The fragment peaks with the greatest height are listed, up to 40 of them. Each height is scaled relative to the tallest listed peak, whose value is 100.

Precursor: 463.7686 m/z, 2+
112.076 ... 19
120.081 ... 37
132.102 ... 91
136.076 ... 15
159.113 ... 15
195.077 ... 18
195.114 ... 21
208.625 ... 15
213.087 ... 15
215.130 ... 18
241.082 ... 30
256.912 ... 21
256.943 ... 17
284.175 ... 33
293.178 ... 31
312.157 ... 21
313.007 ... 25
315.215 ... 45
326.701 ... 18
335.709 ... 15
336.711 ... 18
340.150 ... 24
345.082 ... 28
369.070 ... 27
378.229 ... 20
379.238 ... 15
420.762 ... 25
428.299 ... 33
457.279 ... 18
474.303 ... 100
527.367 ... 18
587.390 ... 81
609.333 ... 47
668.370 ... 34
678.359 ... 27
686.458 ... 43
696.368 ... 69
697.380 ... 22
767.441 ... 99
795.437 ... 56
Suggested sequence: [Gln->pyro-Glu]-QEVIRSVL, confident, 99%
Modifications: cyclisation to pyroglutamate on the N-terminus
Formula: C41H71N11O13
Monoisotopic mass: 925.5233 Da
Error: -0.7 ppm
Explained intensity: 57%
Backbone bonds with an ion: 6 of 7
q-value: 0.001
Protein's organism: Homo sapiens
Observed mass: 925.523 Da
Order taken from the database: Q1-E2
Fragment annotation: 132.102 = y1; 213.087 = a2; 241.082 = b2; 312.157 = a3; 340.150 = b3; 457.279 = y4-NH3; 474.303 = y4; 587.390 = y5; 609.333 = b5; 668.370 = a6; 678.359 = b6-H2O; 686.458 = y6; 696.368 = b6; 767.441 = a7; 795.437 = b7

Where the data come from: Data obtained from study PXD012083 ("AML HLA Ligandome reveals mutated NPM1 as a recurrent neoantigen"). The sample derives from Homo sapiens. Conditions of this sample: clinical group: acute myeloid leukemia; extract: HLA-bound peptides (immunoprecipitation). Take into account that no protease digestion was applied to these peptides. The technique used to fragment the peptides was HCD.